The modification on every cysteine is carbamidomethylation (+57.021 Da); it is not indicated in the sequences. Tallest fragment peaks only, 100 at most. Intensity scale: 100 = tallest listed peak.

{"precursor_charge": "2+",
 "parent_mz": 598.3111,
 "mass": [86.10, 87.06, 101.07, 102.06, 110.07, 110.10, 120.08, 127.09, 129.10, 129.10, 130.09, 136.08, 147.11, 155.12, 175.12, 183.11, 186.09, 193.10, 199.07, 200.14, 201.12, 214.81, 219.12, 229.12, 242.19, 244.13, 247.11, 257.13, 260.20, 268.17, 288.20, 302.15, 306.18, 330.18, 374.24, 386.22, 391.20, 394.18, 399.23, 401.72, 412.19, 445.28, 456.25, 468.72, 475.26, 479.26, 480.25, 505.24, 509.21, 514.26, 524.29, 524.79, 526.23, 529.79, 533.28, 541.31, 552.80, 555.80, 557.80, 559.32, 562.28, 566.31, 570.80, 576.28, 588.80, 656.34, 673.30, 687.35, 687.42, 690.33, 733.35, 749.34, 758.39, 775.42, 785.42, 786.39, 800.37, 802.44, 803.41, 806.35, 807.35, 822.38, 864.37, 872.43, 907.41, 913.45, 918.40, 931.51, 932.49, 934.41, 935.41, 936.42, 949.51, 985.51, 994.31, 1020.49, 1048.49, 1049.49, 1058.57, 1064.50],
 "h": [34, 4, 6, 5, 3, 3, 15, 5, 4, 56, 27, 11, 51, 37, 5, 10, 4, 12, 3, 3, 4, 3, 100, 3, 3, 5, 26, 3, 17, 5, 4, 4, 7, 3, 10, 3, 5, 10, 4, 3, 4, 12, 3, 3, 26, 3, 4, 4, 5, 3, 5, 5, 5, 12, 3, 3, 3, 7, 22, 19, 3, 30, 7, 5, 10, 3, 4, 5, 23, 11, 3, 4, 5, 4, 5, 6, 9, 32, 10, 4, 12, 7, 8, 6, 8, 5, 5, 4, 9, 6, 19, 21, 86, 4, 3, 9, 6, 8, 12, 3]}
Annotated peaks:
86.10  immonium L/I
87.06  immonium N
120.08  immonium F
129.10  y1-H2O+
130.09  y1-NH3+
147.11  y1+
183.11  b2-CH4SO+
186.09  int(NA)
219.12  a2+
242.19  y2-H2O+
244.13  int(DK)
247.11  b2+
260.20  y2+
330.18  b3-CH4SO+
374.24  y3+
391.20  int(FDK)
394.18  b3+
401.72  y7++
445.28  y4+
468.72  b8++
475.26  y8++
505.24  int(FDKN)
509.21  b4+
524.79  y9++
559.32  y5+
566.31  p-CH4SO++
687.35  b6-CH4SO+
687.42  y6+
758.39  b7-CH4SO+
785.42  y7-NH3+
802.44  y7+
822.38  b7+
872.43  b8-CH4SO+
931.51  y8-H2O+
932.49  y8-NH3+
936.42  b8+
949.51  y8+
985.51  b9-CH4SO+
Candidate sequences:
- M(+15.99)VFDKNANIK, probability 99%
Modified residues: oxidation on M1; Formula: C52H86N14O16S; Intensity explained: 63%; Cleavages seen: 9 of 9; Neutral mass: 1194.608 Da; Order not fixed by the main ion series: none

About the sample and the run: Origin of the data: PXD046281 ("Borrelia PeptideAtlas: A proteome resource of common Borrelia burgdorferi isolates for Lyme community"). Derived from Borreliella burgdorferi. Sample conditions: run type: fraction series; strain: B31-5A4; extract: total proteome, high pH reversed-phase fractionation; fraction: fraction 10.